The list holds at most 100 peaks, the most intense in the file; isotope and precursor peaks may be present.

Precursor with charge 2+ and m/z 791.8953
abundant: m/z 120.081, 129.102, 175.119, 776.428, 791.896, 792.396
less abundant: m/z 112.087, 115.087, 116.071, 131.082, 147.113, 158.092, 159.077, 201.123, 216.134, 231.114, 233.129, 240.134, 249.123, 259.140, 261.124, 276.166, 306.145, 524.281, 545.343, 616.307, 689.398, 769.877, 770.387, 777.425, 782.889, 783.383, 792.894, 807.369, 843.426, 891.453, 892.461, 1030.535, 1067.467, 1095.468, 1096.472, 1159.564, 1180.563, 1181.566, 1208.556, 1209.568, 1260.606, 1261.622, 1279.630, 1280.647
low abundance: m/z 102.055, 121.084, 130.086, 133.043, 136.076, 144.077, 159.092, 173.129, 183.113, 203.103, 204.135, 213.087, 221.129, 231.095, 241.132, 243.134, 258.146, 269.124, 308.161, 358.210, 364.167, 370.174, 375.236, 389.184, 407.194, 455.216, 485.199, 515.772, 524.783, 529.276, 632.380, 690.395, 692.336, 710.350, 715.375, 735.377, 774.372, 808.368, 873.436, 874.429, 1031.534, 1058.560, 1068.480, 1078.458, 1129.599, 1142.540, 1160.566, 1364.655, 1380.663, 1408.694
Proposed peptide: SAFTERDSGSGLVTR (secure)
Modifications: none
Formula: C65H107N21O25
Theoretical neutral mass: 1581.7747 Da
Bond coverage: 13 of 14
Observed mass: 1581.776 Da
Residues the ladder does not order: S1-A2
Assigned peaks: 175.119 (y1); 276.166 (y2); 375.236 (y3); 545.343 (y5); 632.380 (y6); 689.398 (y7); 776.428 (y8); 891.453 (y9); 524.281 (y10 2+); 159.077 (b2); 306.145 (b3); 407.194 (b4); 692.336 (b6); 807.369 (b7); 1095.468 (b11); 1208.556 (b12); 158.092 (y1-NH3); 259.140 (y2-NH3); 358.210 (y3-NH3); 873.436 (y9-H2O); 874.429 (y9-NH3); 1030.535 (y10-NH3); 515.772 (y10-NH3 2+); 1159.564 (y11-NH3); 1260.606 (y12-NH3); 389.184 (b4-H2O); 1078.458 (b11-NH3); 131.082 (a2); 1180.563 (a12); 782.889 (precursor-H2O 2+); 783.383 (precursor-NH3 2+); 791.896 (precursor 2+); 173.129 (int. VT-CO); 183.113 (int. VT-H2O); 201.123 (int. VT); 221.129 (int. FT-CO); 231.114 (int. FT-H2O); 240.134 (int. SGL-H2O); 249.123 (int. FT); 258.146 (int. SGL); 102.055 (imm(E)); 112.087 (imm(R-NH3)); 120.081 (imm(F)); 121.084 (imm(F) iso1); 524.783 (y10 2+ iso1); 690.395 (y7 iso1); 777.425 (y8 iso1); 792.396 (precursor 2+ iso1); 792.894 (precursor 2+ iso2); 808.368 (b7 iso1); 892.461 (y9 iso1); 1031.534 (y10-NH3 iso1); 1096.472 (b11 iso1); 1160.566 (y11-NH3 iso1); 1181.566 (a12 iso1); 1209.568 (b12 iso1)

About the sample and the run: Recorded for this sample: run type: standard. Ions fragmented via HCD. Source: synthetic peptides.